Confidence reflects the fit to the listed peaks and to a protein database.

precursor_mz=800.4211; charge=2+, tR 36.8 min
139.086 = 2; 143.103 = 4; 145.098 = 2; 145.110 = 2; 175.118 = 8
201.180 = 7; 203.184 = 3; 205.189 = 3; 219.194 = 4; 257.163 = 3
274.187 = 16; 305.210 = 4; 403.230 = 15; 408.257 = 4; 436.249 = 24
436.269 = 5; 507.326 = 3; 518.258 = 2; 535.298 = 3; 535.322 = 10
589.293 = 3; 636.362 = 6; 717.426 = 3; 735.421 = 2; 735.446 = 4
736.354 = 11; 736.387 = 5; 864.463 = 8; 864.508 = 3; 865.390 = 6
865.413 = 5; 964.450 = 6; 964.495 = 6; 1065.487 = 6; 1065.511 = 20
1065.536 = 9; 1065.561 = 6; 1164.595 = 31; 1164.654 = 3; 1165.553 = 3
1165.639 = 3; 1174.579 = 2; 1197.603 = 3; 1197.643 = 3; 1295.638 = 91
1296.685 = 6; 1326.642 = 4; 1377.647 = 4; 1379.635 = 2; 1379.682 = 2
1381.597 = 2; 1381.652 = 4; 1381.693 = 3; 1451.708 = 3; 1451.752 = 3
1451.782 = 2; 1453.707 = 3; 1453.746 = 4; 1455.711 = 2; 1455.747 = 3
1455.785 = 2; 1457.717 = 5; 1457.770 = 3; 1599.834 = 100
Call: (itraq8)-MVTVEFADEVR (very strong, 99%)
Chemical formula: C63[13C]7H114N17[15N]O22S | Calculated mass: 1598.8281 Da | Precursor mass error: -0.3 ppm | Share of listed intensity explained: 54% | Protein: PH domain-containing protein (FERMT2, A0ABI7WSG6) | Location: 649-659 | Species: Felis catus | Order not fixed by the main ion series: none
Identified fragments: [(175.12, "y1"), (274.19, "y2"), (403.23, "y3"), (518.26, "y4"), (589.29, "y5"), (736.35, "y6"), (865.41, "y7"), (1065.51, "y9"), (1164.60, "y10"), (436.25, "b1"), (535.32, "b2"), (636.36, "b3"), (735.45, "b4"), (864.46, "b5"), (1197.60, "b8"), (1326.64, "b9"), (257.16, "y2-NH3"), (717.43, "b4-H2O"), (408.26, "a1"), (507.33, "a2"), (1599.83, "p"), (305.21, "cleaved tag")]

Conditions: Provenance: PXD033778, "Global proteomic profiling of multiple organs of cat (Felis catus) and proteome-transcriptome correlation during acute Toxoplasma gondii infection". Sample source (organism): Felis catus. Sample conditions: time: 7 days post-infection. For digestion, trypsin was used. MS/MS acquired on TripleTOF 5600.